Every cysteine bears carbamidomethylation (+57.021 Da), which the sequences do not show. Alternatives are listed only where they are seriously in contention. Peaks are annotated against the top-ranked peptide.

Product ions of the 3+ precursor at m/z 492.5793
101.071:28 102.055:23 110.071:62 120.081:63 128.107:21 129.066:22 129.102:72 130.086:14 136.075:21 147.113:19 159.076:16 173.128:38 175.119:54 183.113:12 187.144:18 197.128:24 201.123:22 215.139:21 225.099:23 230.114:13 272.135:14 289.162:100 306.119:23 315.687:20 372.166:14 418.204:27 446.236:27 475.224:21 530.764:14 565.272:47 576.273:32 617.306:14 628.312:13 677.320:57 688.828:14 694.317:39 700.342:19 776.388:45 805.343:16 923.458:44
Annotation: 175.12 y1 +R, 289.16 y2 +N, 475.22 y4 +AD, 576.27 y5 +T, 677.32 y6 +T, 776.39 y7 +V, 923.46 y8 +F, 530.76 y9 2+ +H, 688.83 y12 2+ +TQS, 201.12 b2 +VT, 700.34 b6, 272.14 y2-NH3, 565.27 y10-H2O 2+, 183.11 b2-H2O, 173.13 a2, 225.10 int(SH), 230.11 int(TQ), 372.17 int(SHF), 101.07 immonium Q, 110.07 immonium H, 120.08 immonium F
Peptide: VTQSHFVTTADNR (0.99)
Calculated mass: 1474.7165 Da
Mass error: -0.3 ppm
Backbone bonds with an ion: 10 of 12
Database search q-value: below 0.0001
Order not fixed by the main ion series: Q3-S4, A10-D11

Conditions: The sample was sourced from Dreissena rostriformis bugensis. Experimental condition: material: digestive gland. Digested with trypsin. Acquisition was done on Q Exactive HF-X.